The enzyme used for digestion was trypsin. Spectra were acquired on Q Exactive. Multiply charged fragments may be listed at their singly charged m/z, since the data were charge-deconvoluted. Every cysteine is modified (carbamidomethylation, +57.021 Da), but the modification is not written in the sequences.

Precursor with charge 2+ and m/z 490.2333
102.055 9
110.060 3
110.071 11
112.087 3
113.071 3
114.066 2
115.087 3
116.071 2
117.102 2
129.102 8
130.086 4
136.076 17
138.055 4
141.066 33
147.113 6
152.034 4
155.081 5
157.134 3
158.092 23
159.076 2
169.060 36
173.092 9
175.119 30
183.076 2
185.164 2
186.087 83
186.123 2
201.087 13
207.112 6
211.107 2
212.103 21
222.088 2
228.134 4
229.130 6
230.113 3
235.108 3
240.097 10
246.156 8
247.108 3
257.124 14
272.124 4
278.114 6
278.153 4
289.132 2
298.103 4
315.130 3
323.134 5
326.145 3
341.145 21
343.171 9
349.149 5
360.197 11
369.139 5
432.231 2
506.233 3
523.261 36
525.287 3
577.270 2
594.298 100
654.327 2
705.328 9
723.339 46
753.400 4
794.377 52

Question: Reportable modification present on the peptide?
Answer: None to report.

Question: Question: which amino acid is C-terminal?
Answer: R, that is, arginine.

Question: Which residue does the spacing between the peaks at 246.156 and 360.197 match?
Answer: The spacing comes out at 114.041. That corresponds to asparagine (N), residue mass 114.043.

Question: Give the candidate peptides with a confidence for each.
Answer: ANAEAYNAR (99%)

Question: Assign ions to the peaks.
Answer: {"y5": 594.298, "b2": 186.087, "y7": 794.377, "y6": 723.339, "b2-NH3": 169.060, "y4": 523.261, "y1": 175.119, "a2": 158.092, "imm(Y)": 136.076, "b3": 257.124, "internal AE": 201.087, "y3": 360.197, "b3-NH3": 240.097, "y6-H2O": 705.328, "internal AE-CO": 173.092, "y3-NH3": 343.171, "imm(E)": 102.055, "y2": 246.156, "a3": 229.130, "internal AY-CO": 207.112, "internal YN": 278.114, "internal AYN": 349.149, "b4-NH3": 369.139, "internal AEA": 272.124, "y4-NH3": 506.233, "internal NAE": 315.130, "internal AY": 235.108, "imm(R-NH3)": 112.087, "y5-NH3": 577.270, "internal AE-H2O": 183.076}

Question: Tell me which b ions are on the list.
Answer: b2 and b3.

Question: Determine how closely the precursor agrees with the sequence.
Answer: Theoretical m/z = 490.2332, thus error = +0.1 ppm.

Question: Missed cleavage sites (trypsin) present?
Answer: No missed sites.

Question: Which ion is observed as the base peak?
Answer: What appears at m/z 594.298 is y5, namely the last 5 residues (AYNAR), charge 1+.